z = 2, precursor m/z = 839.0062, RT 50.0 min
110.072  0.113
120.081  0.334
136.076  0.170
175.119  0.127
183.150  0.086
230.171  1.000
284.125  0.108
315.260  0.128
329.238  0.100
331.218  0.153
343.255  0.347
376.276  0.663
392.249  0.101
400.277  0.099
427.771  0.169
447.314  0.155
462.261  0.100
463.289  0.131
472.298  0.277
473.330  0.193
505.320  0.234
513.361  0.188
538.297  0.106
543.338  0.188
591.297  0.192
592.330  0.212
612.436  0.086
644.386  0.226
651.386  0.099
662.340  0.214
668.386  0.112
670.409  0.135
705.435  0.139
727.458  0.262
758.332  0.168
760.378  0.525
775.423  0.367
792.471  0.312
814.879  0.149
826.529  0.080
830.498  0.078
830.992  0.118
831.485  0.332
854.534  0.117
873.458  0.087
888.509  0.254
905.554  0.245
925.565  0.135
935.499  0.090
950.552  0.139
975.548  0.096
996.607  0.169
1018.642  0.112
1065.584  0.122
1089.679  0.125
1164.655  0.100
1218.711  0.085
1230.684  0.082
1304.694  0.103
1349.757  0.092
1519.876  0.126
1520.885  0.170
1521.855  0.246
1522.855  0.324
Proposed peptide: (tmt)-LGIVDVFQEAK(tmt)
Match confidence: confident
Modified residues: a TMT 6/10/11-plex tag on the N-terminus and a TMT 6/10/11-plex tag on K11; Formula: C72[13C]8H131N15[15N]2O21; Theoretical neutral mass: 1675.9915 Da; Precursor mass error: +3.8 ppm; Matched intensity: 31%; Bonds covered: 8 of 10; Source protein: Serpin family B member 9 (Serpinb9, A0A8I6A0T8); Location: 309-319; Precursor neutral mass: 1675.998 Da; Residues the ladder does not order: F7-E9
Explained peaks:
110.072  0.113 = none
120.081  0.334 = imm F
136.076  0.170 = none
175.119  0.127 = none
183.150  0.086 = none
230.171  1.000 = whole tag
284.125  0.108 = none
315.260  0.128 = a1
329.238  0.100 = none
331.218  0.153 = none
343.255  0.347 = b1
376.276  0.663 = y1
392.249  0.101 = none
400.277  0.099 = b2
427.771  0.169 = none
447.314  0.155 = y2
462.261  0.100 = none
463.289  0.131 = none
472.298  0.277 = none
473.330  0.193 = none
505.320  0.234 = none
513.361  0.188 = b3
538.297  0.106 = none
543.338  0.188 = none
591.297  0.192 = none
592.330  0.212 = none
612.436  0.086 = b4
644.386  0.226 = none
651.386  0.099 = none
662.340  0.214 = none
668.386  0.112 = none
670.409  0.135 = none
705.435  0.139 = none
727.458  0.262 = b5
758.332  0.168 = none
760.378  0.525 = none
775.423  0.367 = none
792.471  0.312 = none
814.879  0.149 = none
826.529  0.080 = b6
830.498  0.078 = precursor-NH3++
830.992  0.118 = none
831.485  0.332 = none
854.534  0.117 = none
873.458  0.087 = none
888.509  0.254 = none
905.554  0.245 = none
925.565  0.135 = none
935.499  0.090 = none
950.552  0.139 = y6
975.548  0.096 = none
996.607  0.169 = none
1018.642  0.112 = none
1065.584  0.122 = y7
1089.679  0.125 = none
1164.655  0.100 = y8
1218.711  0.085 = none
1230.684  0.082 = none
1304.694  0.103 = none
1349.757  0.092 = none
1519.876  0.126 = none
1520.885  0.170 = none
1521.855  0.246 = none
1522.855  0.324 = none
Probable second peptide in the scan: (tmt)-VVNQLAAAYEQDLLPGGC(cam)TLR [z=3] - 175.119 y1, 670.409 b4, 760.378 y7, 854.534 b6, 873.458 y8, 925.565 b7, 996.607 b8

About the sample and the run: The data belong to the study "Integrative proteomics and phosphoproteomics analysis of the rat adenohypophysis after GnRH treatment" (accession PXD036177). The sample was obtained from Rattus norvegicus. Conditions of this sample: material: adenohypophysis; multiplexed conditions: negative control and GnRH (gonadorelin) treated. The protease here was trypsin. Tandem mass spectra were obtained on Q Exactive HF by means of HCD fragmentation.